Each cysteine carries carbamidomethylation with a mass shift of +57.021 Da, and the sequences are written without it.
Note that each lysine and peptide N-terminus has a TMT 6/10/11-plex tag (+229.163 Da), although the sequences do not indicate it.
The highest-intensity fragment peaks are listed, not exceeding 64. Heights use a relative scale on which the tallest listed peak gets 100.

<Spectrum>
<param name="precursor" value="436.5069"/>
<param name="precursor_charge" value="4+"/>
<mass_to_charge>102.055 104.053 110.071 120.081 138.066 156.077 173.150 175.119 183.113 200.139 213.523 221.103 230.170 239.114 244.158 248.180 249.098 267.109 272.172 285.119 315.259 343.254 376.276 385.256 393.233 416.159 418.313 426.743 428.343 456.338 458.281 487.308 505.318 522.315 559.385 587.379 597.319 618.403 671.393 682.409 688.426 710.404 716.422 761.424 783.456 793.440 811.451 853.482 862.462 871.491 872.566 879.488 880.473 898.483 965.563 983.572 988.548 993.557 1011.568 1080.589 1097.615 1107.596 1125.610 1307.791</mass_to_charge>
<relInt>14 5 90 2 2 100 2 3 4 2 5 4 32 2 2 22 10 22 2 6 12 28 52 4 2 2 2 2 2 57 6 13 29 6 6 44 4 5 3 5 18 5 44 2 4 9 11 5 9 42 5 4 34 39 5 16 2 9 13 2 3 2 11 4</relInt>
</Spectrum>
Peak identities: 376.276 [y1 +K] | 505.318 [y2 +E] | 618.403 [y3 +L] | 597.319 [b3 +HET] | 710.404 [b4 +L] | 811.451 [b5 +T] | 898.483 [b6 +S] | 1011.568 [b7 +L] | 1125.610 [b8 +N] | 487.308 [y2-H2O] | 244.158 [y2-H2O++] | 793.440 [b5-H2O] | 880.473 [b6-H2O] | 993.557 [b7-H2O] | 1107.596 [b8-H2O] | 682.409 [a4] | 783.456 [a5] | 983.572 [a7] | 1097.615 [a8] | 102.055 [imm. E] | 110.071 [imm. H] | 230.170 [whole tag]
Interpretation: HETLTSLNLEK (0.99)
Modified residues: only the fixed ones
Molecular formula: C71[13C]8H133N17[15N]2O24
Calculated monoisotopic mass: 1741.9980 Da
Error: +0.3 ppm
Matched intensity: 44%
Backbone bonds with an ion: 8 of 10
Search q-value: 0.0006
Taxon: Homo sapiens
Neutral mass: 1741.998 Da
Residues whose order the peaks leave open: H1-T3

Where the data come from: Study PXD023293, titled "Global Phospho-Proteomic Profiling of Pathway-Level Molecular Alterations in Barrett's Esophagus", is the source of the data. Source organism: Homo sapiens. Sample conditions: material: esophageal biopsy; multiplexed: Barrett's esophagus, paired adjacent normal and non-Barrett's control biopsies. Digestion: trypsin. The experiment used Q Exactive HF-X as its mass spectrometer. Fragments with a clear isotope pattern were recalculated as singly charged ions.